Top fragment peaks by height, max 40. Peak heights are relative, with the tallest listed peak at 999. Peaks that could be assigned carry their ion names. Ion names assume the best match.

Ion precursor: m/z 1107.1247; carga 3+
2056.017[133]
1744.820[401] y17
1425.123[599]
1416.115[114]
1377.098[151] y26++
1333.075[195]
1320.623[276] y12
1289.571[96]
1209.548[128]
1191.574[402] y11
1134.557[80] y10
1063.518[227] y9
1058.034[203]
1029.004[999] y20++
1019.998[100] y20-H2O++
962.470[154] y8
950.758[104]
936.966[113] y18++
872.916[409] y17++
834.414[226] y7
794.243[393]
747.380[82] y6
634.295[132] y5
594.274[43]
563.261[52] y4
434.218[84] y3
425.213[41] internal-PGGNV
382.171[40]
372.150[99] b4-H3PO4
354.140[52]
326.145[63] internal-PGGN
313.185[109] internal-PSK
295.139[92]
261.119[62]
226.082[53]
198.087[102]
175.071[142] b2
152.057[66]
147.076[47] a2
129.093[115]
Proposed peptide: SSS(ph)QPSSC(cam)C(cam)SDPSKPGGNVEGATQSLAEQMR
Match confidence: 0.65
Other candidates: S(ph)SSQPSSC(cam)C(cam)SDPSKPGGNVEGATQSLAEQMR [0.10]; SSSQPS(ph)SC(cam)C(cam)SDPSKPGGNVEGATQSLAEQMR [0.05]; SS(ph)SQPSSC(cam)C(cam)SDPSKPGGNVEGATQSLAEQMR [0.05]
Protein: Sequestosome-1 (SQSTM1, Q13501)
Position in protein: 282-312
Taxon: Homo sapiens

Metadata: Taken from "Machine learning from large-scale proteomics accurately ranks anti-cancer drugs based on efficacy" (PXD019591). Taxonomy: Homo sapiens. The sample: material: cancer cell line. The protein sample was treated with trypsin for digestion. Instrument of acquisition: Q Exactive Plus.